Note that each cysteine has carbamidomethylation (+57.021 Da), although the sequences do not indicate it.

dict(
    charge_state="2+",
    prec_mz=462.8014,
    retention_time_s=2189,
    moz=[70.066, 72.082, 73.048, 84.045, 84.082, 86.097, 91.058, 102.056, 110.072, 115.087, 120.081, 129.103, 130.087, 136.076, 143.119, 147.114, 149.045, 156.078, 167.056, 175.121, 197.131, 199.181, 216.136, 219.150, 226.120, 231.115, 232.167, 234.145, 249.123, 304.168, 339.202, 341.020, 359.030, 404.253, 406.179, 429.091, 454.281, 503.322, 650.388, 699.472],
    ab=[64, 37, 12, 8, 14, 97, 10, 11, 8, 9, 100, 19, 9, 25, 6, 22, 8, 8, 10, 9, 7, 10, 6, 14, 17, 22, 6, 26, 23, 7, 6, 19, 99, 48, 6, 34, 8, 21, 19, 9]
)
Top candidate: no confident match
Observed mass: 923.588 Da

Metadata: This sample is of Homo sapiens origin. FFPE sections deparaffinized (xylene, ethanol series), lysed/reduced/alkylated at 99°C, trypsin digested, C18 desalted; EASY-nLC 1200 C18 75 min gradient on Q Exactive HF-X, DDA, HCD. Recorded for this sample: material: kidney biopsy, formalin-fixed paraffin-embedded; clinical group: focal segmental glomerulosclerosis (children). Digestion was done with trypsin. Fragmented by HCD.